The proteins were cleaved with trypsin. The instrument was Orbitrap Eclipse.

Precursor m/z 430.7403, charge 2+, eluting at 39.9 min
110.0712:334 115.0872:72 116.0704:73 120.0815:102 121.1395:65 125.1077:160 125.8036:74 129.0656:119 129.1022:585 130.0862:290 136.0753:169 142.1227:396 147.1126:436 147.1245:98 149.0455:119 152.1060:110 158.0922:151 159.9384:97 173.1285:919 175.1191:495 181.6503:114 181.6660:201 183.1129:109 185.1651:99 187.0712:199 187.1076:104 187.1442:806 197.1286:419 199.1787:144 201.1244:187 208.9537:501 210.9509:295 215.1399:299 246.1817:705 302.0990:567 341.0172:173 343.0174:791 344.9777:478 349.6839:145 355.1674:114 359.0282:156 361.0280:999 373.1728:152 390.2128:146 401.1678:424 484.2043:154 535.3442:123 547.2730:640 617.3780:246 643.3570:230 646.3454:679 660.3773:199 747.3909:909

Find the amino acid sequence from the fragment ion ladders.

Precursor: m/z 430.7403; charge: 2+; neutral mass: 859.466 Da.

y ions read from the C-terminal end; the starting point is water plus a proton (19.018):
y1 147.1126: +128.0948 = K
y2 246.1817: +99.0691 = V
y(n) 547.2730: +301.0913 = a mass that would fit D + W
y(n) 646.3454: +99.0724 = V
y(n) 747.3909: +101.0455 = T
MH+ exceeds the last y ion by 113.08, corresponding to L/I

Putting the steps together: LTV[301.0913 Da]VK. This is not a full sequence. L is written for L/I.

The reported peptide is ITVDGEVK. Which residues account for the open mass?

301.0913: DGE, 301.091 by calculation
Total: 859.465 Da calculated, 859.466 Da from the precursor.

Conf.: very strong, 99%
What each peak is:
- 129.10: y1-H2O
- 130.09: y1-NH3
- 147.11: y1
- 187.14: a2
- 197.13: b2-H2O
- 215.14: b2
- 246.18: y2
- 302.10: int DGE
- 373.17: int TVDG
- 401.17: int VDGE
- 547.27: y5
- 646.35: y6
- 747.39: y7